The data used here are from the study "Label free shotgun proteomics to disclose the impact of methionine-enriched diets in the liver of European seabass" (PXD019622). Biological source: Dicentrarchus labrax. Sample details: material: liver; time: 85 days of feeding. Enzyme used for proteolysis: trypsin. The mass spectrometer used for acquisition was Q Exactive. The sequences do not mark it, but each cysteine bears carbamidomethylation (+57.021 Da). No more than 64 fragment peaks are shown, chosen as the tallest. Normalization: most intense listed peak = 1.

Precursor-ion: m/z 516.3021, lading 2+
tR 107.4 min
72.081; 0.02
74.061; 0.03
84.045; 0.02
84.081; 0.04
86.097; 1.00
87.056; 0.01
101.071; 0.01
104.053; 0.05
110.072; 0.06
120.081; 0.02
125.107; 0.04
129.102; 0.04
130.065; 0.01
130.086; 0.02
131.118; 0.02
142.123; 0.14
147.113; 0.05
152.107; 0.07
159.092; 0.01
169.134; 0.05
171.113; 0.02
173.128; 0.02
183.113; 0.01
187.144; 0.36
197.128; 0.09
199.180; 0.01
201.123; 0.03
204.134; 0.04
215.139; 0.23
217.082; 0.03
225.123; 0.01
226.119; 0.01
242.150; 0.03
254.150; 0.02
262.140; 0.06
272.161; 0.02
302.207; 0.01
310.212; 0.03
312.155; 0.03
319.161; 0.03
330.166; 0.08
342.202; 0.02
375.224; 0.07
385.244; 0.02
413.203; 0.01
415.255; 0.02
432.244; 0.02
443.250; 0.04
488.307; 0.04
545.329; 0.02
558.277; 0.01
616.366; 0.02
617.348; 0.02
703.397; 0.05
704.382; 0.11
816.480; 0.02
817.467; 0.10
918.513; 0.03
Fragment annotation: 74.06 is Imm-T | 84.05 is Imm-E-H2O | 84.08 is Imm-K-NH3 | 86.10 is Imm-L/I | 129.10 is y_1-H2O | 130.09 is y_1-NH3 | 147.11 is y_1 | 173.13 is internal-LS-CO | 183.11 is internal-LS-H2O | 187.14 is a_2 | 197.13 is b_2-H2O | 201.12 is internal-LS | 215.14 is b_2 | 217.08 is internal-SE | 262.14 is y_2 | 310.21 is b_3-H2O | 312.16 is internal-LSE-H2O | 330.17 is internal-LSE | 342.20 is internal-LLD | 375.22 is y_3 | 415.26 is b_4 | 443.25 is internal-LSEL | 488.31 is y_4 | 617.35 is y_5 | 704.38 is y_6 | 817.47 is y_7 | 918.51 is y_8
Sequences that fit:
#1 LTLSELLDK: 99%
Elemental formula: C46H82N10O16
Monoisotopic mass: 1030.5910 Da
Mass error: -1.3 ppm
Intensity explained: 75%
Cleavages seen: 8 of 8
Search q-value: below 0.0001
Protein: EF-hand domain-containing protein (rcn3, A0A8C4DXD6)
Taxon: Dicentrarchus labrax
Neutral mass: 1030.590 Da
Residues whose order the peaks leave open: none